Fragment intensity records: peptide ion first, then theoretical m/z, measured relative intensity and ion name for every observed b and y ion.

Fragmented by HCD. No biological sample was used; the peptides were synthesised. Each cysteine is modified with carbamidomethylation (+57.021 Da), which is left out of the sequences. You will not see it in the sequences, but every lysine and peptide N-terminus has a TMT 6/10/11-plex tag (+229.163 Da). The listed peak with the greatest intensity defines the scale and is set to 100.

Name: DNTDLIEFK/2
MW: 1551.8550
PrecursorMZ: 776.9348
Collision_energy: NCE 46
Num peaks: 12
345.197 33 b1
376.276 13 y1
459.240 12 b2
523.344 10 y2
560.288 7 b3
652.387 5 y3
675.315 100 b4
765.471 2 y4
788.399 16 b5
878.555 1 y5
901.483 4 b6
1030.525 1 b7

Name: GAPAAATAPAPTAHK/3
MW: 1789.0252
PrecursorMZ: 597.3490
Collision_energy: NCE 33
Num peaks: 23
257.171 15 y2 2+
287.192 2 b1
292.690 13 y3 2+
343.213 11 y4 2+
358.229 16 b2
376.276 32 y1
391.740 100 y5 2+
427.258 10 y6 2+
475.785 45 y7 2+
511.303 9 y8 2+
513.335 43 y2
526.319 37 b4
561.827 2 y9 2+
584.372 21 y3
668.393 40 b6
685.419 14 y4
752.428 7 y14 2+
769.441 39 b7
782.472 70 y5
840.478 56 b8
853.509 14 y6
950.562 55 y7
1008.568 18 b10

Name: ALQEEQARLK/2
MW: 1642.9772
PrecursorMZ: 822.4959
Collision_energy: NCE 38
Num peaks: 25
301.207 100 b1
376.276 43 y1
414.291 61 b2
422.782 12 y5 2+
487.303 16 y6 2+
489.360 25 y2
542.350 39 b3
551.825 2 y7 2+
578.320 30 b8 2+
615.854 5 y8 2+
634.862 6 b9 2+
645.461 8 y3
671.393 31 b4
672.396 18 y9 2+
716.498 12 y4
800.435 24 b5
844.557 31 y5
928.494 15 b6
973.599 28 y6
999.531 11 b7
1102.642 22 y7
1155.632 10 b8
1230.700 26 y8
1268.716 3 b9
1343.784 34 y9

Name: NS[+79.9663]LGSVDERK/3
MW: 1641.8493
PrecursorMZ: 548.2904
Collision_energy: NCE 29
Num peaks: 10
266.692 7 y2 2+
331.213 100 y3 2+
344.213 2 b1
376.276 4 y1
388.727 2 y4 2+
481.777 2 y6 2+
510.288 10 y7 2+
511.211 2 b2
566.830 15 y8 2+
982.444 9 b7

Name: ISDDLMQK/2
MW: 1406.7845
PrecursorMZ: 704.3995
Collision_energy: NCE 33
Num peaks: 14
343.254 57 b1
376.276 59 y1
430.286 8 b2
504.334 38 y2
545.313 68 b3
635.375 31 y3
660.340 100 b4
748.459 72 y4
773.424 32 b5
863.486 62 y5
904.465 40 b6
978.513 16 y6
1032.523 24 b7
1065.545 93 y7

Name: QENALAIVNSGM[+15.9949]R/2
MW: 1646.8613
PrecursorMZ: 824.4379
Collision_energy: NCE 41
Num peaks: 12
175.119 41 y1
340.163 2 y6 2+
358.229 49 b1
487.271 37 b2
601.314 51 b3
672.351 87 b4
785.435 69 b5
856.473 100 b6
969.557 35 b7
1068.625 10 b8
1182.668 4 b9
1326.721 1 b11

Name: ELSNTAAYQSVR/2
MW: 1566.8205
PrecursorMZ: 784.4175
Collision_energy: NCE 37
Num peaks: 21
175.119 65 y1
274.187 10 y2
359.213 100 b1
361.219 10 y3
472.297 30 b2
489.278 8 y4
559.329 21 b3
652.341 11 y5
673.372 25 b4
723.378 12 y6
774.419 32 b5
794.416 21 y7
845.457 50 b6
895.463 17 y8
916.494 80 b7
1009.506 21 y9
1079.557 28 b8
1096.538 54 y10
1207.616 11 b9
1209.622 57 y11
1294.648 7 b10

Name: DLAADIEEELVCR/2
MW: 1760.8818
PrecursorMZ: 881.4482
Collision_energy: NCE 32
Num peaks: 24
175.119 27 y1
335.150 10 y2
345.197 69 b1
434.218 7 y3
458.281 41 b2
529.318 45 b3
547.302 31 y4
600.355 23 b4
676.345 25 y5
715.382 100 b5
805.387 26 y6
828.466 29 b6
934.430 16 y7
957.509 31 b7
1047.514 74 y8
1086.552 21 b8
1162.541 22 y9
1215.594 34 b9
1233.578 31 y10
1304.615 33 y11
1328.678 16 b10
1417.699 32 y12
1427.747 10 b11
1587.777 5 b12

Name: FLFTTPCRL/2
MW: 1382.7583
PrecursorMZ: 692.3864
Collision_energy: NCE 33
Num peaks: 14
288.203 9 y2
377.239 100 b1
448.234 5 y3
490.323 77 b2
545.286 30 y4
626.839 65 b8 2+
637.391 39 b3
646.334 22 y5
738.439 39 b4
747.382 31 y6
839.486 88 b5
894.450 65 y7
1007.534 63 y8
1096.570 11 b7

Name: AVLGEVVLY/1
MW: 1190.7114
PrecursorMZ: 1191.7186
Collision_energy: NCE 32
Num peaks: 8
301.207 17 b1
400.276 33 b2
513.360 30 b3
570.381 16 b4
699.424 100 b5
798.492 100 b6
897.561 91 b7
1010.645 36 b8

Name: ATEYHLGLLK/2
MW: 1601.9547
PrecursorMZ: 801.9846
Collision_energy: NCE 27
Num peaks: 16
301.207 30 b1
376.276 100 y1
402.255 14 b2
489.360 54 y2
531.298 52 b3
651.885 12 y9 2+
659.465 79 y4
694.361 47 b4
772.549 48 y5
831.420 40 b5
909.608 36 y6
944.504 70 b6
1001.525 29 b7
1072.672 38 y7
1114.609 23 b8
1227.693 23 b9

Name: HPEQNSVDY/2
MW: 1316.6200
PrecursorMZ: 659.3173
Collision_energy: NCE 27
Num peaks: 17
182.081 8 y1
297.108 26 y2
361.195 19 b4 2+
367.229 52 b1
396.177 3 y3
418.217 45 b5 2+
461.733 100 b6 2+
464.282 2 b2
511.267 8 b7 2+
568.780 98 b8 2+
593.324 27 b3
721.383 23 b4
835.426 16 b5
922.458 19 b6
951.405 5 y8
1021.526 15 b7
1136.553 8 b8

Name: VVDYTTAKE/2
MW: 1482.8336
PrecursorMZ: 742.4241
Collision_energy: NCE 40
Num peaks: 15
329.239 91 b1
428.307 30 b2
505.318 29 y2
543.334 100 b3
576.355 23 y3
668.897 3 b8 2+
677.403 21 y4
706.397 18 b4
778.451 15 y5
807.445 11 b5
908.493 8 b6
941.514 18 y6
979.530 5 b7
1056.541 7 y7
1155.609 7 y8